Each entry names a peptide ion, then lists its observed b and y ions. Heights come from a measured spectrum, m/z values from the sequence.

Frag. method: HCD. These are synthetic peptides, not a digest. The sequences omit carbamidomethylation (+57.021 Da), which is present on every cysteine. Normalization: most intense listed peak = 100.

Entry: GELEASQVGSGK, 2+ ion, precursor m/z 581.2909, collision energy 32
{147.113, 8} <y1>
{187.071, 47} <b2>
{204.134, 13} <y2>
{291.166, 11} <y3>
{300.155, 24} <b3>
{348.188, 35} <y4>
{429.198, 8} <b4>
{447.256, 22} <y5>
{488.259, 7} <y10^2>
{575.315, 10} <y6>
{662.347, 52} <y7>
{733.384, 100} <y8>
{862.427, 62} <y9>
{975.511, 24} <y10>

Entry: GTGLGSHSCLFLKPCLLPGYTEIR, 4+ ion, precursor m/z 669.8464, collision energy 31
{159.076, 7} <b2>
{175.119, 8} <y1>
{216.098, 2} <b3>
{288.203, 11} <y2>
{417.246, 2} <y3>
{418.219, 44} <y7^2>
{518.293, 8} <y4>
{539.262, 2} <b15^3>
{610.294, 2} <b7>
{659.845, 5} <y11^2>
{681.357, 7} <y5>
{697.326, 2} <b8>
{723.892, 3} <y12^2>
{738.378, 22} <y6>
{808.390, 10} <b15^2>
{834.755, 1} <b23^3>
{835.431, 100} <y7>
{840.103, 6} <y22^3>
{864.932, 12} <b16^2>
{921.474, 4} <b17^2>
{948.515, 3} <y8>
{970.441, 6} <b10>
{1034.042, 2} <y17^2>
{1117.510, 8} <b11>
{1230.594, 13} <b12>
{1318.682, 8} <y11>
{1358.688, 3} <b13>

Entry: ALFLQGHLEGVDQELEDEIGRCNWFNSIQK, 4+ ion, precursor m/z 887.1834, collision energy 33
{147.113, 22} <y1>
{185.128, 67} <b2>
{275.171, 42} <y2>
{332.197, 70} <b3>
{388.255, 13} <y3>
{445.281, 9} <b4>
{475.287, 30} <y4>
{505.277, 8} <b9^2>
{589.330, 12} <y5>
{630.361, 11} <b6>
{705.341, 25} <y11^2>
{736.399, 17} <y6>
{761.883, 23} <y12^2>
{767.420, 15} <b7>
{769.386, 19} <b14^2>
{826.404, 35} <y13^2>
{875.419, 8} <b23^3>
{880.504, 13} <b8>
{883.918, 53} <y14^2>
{922.478, 12} <y7>
{948.439, 100} <y15^2>
{986.468, 12} <b25^3>
{1004.981, 67} <y16^2>
{1009.547, 17} <b9>
{1034.484, 12} <y26^3>
{1036.521, 10} <y8>
{1066.568, 33} <b10>
{1069.502, 17} <y17^2>
{1072.179, 17} <y27^3>
{1121.202, 22} <y28^3>
{1165.636, 21} <b11>
{1191.045, 12} <y19^2>
{1280.663, 20} <b12>
{1333.611, 14} <y22^2>
{1390.153, 11} <y23^2>

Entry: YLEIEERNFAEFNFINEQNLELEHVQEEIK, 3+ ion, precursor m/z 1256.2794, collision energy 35
{147.113, 44} <y1>
{260.197, 49} <y2>
{277.155, 75} <b2>
{389.239, 16} <y3>
{406.197, 78} <b3>
{518.282, 37} <y4>
{519.281, 26} <b4>
{646.341, 64} <y5>
{697.833, 46} <b11^2>
{745.409, 61} <y6>
{771.367, 27} <b12^2>
{882.468, 99} <y7>
{901.923, 44} <b14^2>
{933.468, 18} <b7>
{1011.511, 57} <y8>
{1047.510, 27} <b8>
{1124.595, 85} <y9>
{1194.579, 37} <b9>
{1253.637, 53} <y10>
{1265.616, 57} <b10>
{1366.721, 45} <y11>
{1394.659, 100} <b11>
{1480.764, 37} <y12>
{1541.727, 27} <b12>
{1655.770, 37} <b13>
{1851.908, 22} <y15>

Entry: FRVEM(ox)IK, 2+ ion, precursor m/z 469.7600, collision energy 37
{147.113, 60} <y1>
{260.197, 12} <y2>
{266.648, 12} <b4^2>
{304.177, 15} <b2>
{340.165, 9} <b5^2>
{396.226, 1} <y6^2>
{403.245, 7} <b3>
{407.232, 4} <y3>
{532.288, 100} <b4>
{536.275, 1} <y4>
{635.343, 5} <y5>
{679.323, 42} <b5>
{791.444, 1} <y6>
{792.407, 4} <b6>

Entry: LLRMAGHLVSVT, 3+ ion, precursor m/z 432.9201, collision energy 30
{110.071, 8} <H immonium>
{120.066, 64} <y1>
{219.134, 1} <y2>
{227.175, 1} <b2>
{383.277, 1} <b3>
{390.221, 100} <b7^2>
{446.763, 60} <b8^2>
{496.297, 18} <b9^2>
{514.317, 1} <b4>
{539.813, 21} <b10^2>
{585.354, 2} <b5>
{589.347, 1} <b11^2>
{642.376, 9} <b6>
{779.435, 28} <b7>
{892.519, 3} <b8>
{991.587, 1} <b9>

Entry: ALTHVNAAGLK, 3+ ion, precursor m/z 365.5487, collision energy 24
{147.113, 7} <y1>
{185.128, 8} <b2>
{194.631, 1} <y4^2>
{230.150, 1} <y5^2>
{260.197, 1} <y2>
{317.218, 7} <y3>
{318.677, 1} <b6^2>
{336.706, 1} <y7^2>
{354.195, 1} <b7^2>
{388.255, 6} <y4>
{405.235, 29} <y8^2>
{418.225, 1} <b9^2>
{423.235, 2} <b4>
{455.759, 100} <y9^2>
{459.293, 3} <y5>
{512.301, 27} <y10^2>
{522.303, 1} <b5>
{573.336, 8} <y6>
{636.346, 1} <b6>
{672.404, 17} <y7>
{707.383, 2} <b7>
{809.463, 1} <y8>
{835.442, 1} <b9>

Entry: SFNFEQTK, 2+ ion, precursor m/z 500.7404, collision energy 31
{147.113, 6} <y1>
{235.108, 25} <b2>
{248.160, 15} <y2>
{326.669, 1} <y5^2>
{349.151, 5} <b3>
{376.219, 16} <y3>
{457.224, 1} <y7^2>
{496.219, 1} <b4>
{505.262, 22} <y4>
{652.330, 41} <y5>
{766.373, 100} <y6>
{913.441, 3} <y7>

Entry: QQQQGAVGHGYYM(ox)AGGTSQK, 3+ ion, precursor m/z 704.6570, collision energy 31
{147.113, 38} <y1>
{257.124, 50} <b2>
{362.203, 16} <y3>
{385.183, 25} <b3>
{463.251, 10} <y4>
{520.273, 13} <y5>
{570.263, 11} <b5>
{577.294, 34} <y6>
{648.331, 39} <y7>
{658.290, 13} <y12^2>
{686.801, 42} <y13^2>
{736.335, 31} <y14^2>
{771.854, 14} <y15^2>
{795.367, 24} <y8>
{800.365, 100} <y16^2>
{864.394, 18} <y17^2>
{919.400, 14} <b18^2>
{928.423, 22} <y18^2>
{958.430, 29} <y9>
{983.429, 12} <b19^2>
{1178.515, 27} <y11>

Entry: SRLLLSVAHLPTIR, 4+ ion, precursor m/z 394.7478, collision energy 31
{175.119, 10} <y1>
{243.655, 7} <y4^2>
{244.140, 22} <b2>
{288.203, 4} <y2>
{300.197, 1} <y5^2>
{357.224, 42} <b3>
{368.727, 26} <y6^2>
{389.251, 6} <y3>
{404.245, 27} <y7^2>
{453.780, 10} <y8^2>
{470.309, 96} <b4>
{486.303, 100} <y4>
{489.298, 1} <b9^2>
{497.296, 37} <y9^2>
{553.838, 4} <y10^2>
{583.393, 11} <b5>
{599.388, 43} <y5>
{670.425, 1} <b6>
{736.446, 19} <y6>
{807.484, 18} <y7>
{840.530, 1} <b8>

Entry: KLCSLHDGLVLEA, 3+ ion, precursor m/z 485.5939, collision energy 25
{219.098, 5} <y2>
{242.186, 1} <b2>
{332.182, 2} <y3>
{402.217, 1} <b3>
{427.713, 1} <b7^2>
{456.224, 5} <b8^2>
{512.766, 42} <b9^2>
{562.300, 100} <b10^2>
{602.333, 1} <b5>
{618.842, 53} <b11^2>
{683.363, 29} <b12^2>
{739.392, 1} <b6>
{854.419, 1} <b7>
{911.440, 1} <b8>
{1024.524, 2} <b9>
{1123.593, 2} <b10>
{1236.677, 1} <b11>

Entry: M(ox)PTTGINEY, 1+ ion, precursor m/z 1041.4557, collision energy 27
{245.095, 50} <b2>
{311.124, 4} <y2>
{346.143, 24} <b3>
{425.167, 34} <y3>
{447.191, 31} <b4>
{504.212, 51} <b5>
{538.251, 7} <y4>
{595.272, 7} <y5>
{617.296, 100} <b6>
{696.320, 56} <y6>
{731.339, 37} <b7>
{797.368, 19} <y7>
{860.382, 54} <b8>
{894.420, 28} <y8>

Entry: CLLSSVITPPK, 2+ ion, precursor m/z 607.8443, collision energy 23
{147.113, 7} <y1>
{244.166, 7} <y2>
{274.122, 90} <b2>
{341.218, 80} <y3>
{387.206, 47} <b3>
{442.266, 20} <y4>
{474.238, 12} <b4>
{555.350, 9} <y5>
{654.419, 8} <y6>
{660.339, 9} <b6>
{741.451, 19} <y7>
{773.423, 4} <b7>
{828.483, 71} <y8>
{874.470, 15} <b8>
{941.567, 100} <y9>

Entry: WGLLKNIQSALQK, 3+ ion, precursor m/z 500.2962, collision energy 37
{147.113, 47} <y1>
{244.108, 42} <b2>
{275.171, 57} <y2>
{357.192, 16} <b3>
{388.255, 43} <y3>
{413.253, 3} <b7^2>
{459.293, 29} <y4>
{470.276, 8} <b4>
{515.306, 24} <y9^2>
{520.798, 2} <b9^2>
{546.325, 100} <y5>
{571.848, 14} <y10^2>
{598.371, 3} <b5>
{628.390, 6} <y11^2>
{656.901, 21} <y12^2>
{674.383, 57} <y6>
{712.414, 8} <b6>
{787.467, 35} <y7>
{825.498, 5} <b7>
{901.510, 69} <y8>
{1029.605, 20} <y9>
{1040.589, 3} <b9>
{1142.689, 5} <y10>